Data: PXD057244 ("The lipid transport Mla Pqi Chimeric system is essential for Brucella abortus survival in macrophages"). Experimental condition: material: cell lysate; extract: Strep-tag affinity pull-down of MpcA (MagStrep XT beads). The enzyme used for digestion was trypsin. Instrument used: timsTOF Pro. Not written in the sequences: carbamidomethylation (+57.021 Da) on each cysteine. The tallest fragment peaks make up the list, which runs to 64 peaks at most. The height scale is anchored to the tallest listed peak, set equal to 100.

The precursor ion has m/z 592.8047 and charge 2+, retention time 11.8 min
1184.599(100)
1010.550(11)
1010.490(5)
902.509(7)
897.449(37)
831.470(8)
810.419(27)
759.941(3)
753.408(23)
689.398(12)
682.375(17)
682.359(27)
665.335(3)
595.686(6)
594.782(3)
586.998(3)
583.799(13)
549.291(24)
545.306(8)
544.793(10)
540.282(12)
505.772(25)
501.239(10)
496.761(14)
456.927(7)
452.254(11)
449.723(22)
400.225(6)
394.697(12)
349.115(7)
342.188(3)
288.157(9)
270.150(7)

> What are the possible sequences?
SSISGAHEQLR (99%)

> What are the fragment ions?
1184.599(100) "precursor"
1010.550(11) "y9"
1010.490(5) "b10"
902.509(7) "none"
897.449(37) "y8"
831.470(8) "none"
810.419(27) "y7"
759.941(3) "none"
753.408(23) "y6"
689.398(12) "none"
682.375(17) "none"
682.359(27) "y5"
665.335(3) "y5-NH3"
595.686(6) "none"
594.782(3) "none"
586.998(3) "none"
583.799(13) "precursor-H2O++"
549.291(24) "y10++"
545.306(8) "y4"
544.793(10) "none"
540.282(12) "y10-H2O++"
505.772(25) "y9++"
501.239(10) "none"
496.761(14) "y9-H2O++"
456.927(7) "none"
452.254(11) "none"
449.723(22) "none"
400.225(6) "none"
394.697(12) "none"
349.115(7) "none"
342.188(3) "none"
288.157(9) "b3"
270.150(7) "b3-H2O"

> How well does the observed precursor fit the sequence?
We calculate m/z 592.8046, so the error is +0.3 ppm.

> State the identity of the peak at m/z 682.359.
The signal at m/z 682.359 corresponds to y5, namely the last 5 residues (HEQLR), charge 1+.